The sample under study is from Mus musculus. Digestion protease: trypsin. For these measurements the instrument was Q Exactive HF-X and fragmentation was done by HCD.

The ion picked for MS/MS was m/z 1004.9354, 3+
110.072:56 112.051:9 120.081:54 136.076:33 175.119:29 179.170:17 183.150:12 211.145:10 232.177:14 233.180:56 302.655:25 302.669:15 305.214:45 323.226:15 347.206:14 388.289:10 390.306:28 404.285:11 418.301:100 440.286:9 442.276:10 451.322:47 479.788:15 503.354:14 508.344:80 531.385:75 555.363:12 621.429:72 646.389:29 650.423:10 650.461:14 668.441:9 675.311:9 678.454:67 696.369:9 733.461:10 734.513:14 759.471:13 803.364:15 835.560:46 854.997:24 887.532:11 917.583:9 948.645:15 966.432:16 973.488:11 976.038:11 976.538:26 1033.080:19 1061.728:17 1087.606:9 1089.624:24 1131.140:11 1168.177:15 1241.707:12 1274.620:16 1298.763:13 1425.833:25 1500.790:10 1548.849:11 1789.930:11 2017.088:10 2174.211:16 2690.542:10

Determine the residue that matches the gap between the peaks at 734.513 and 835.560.
Observed difference: 101.047. Matching residue: threonine (T). Residue mass: 101.048.

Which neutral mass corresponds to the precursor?
A neutral mass of 3011.784 Da follows from (m/z − 1.00728) × 3.

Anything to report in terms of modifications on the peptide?
Yes, it has a TMTpro tag on the N-terminus, a TMTpro tag on K9 and a TMTpro tag on K19.

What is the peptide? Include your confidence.
[TMTpro]-IIFPAAEDK[TMTpro]DQDLITIIGK[TMTpro] - confident

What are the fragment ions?
b1 at 418.301; y2 at 508.344; b2 at 531.385; y3 at 621.429; b3 at 678.454; imm(F) at 120.081; y1 at 451.322; y5 at 835.560; cleaved tag at 305.214; a1 at 390.306; b12^2 at 976.538; b14^2 at 1089.624; b10^2 at 854.997; b13^2 at 1033.080; y7 at 1061.728; y6 at 948.645; y16^2 at 1168.177; y4 at 734.513; a3 at 650.461; y17^2 at 1241.707; b15-18^2 at 1131.140; b6 at 917.583

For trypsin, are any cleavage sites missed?
1; cleavage was missed after K9.

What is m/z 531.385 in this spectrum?
Assignment for m/z 531.385: b2, i.e. the first 2 residues (II), charge 1+.

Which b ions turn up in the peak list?
b1, b2, b3, b6, b10, b12, b13 and b14.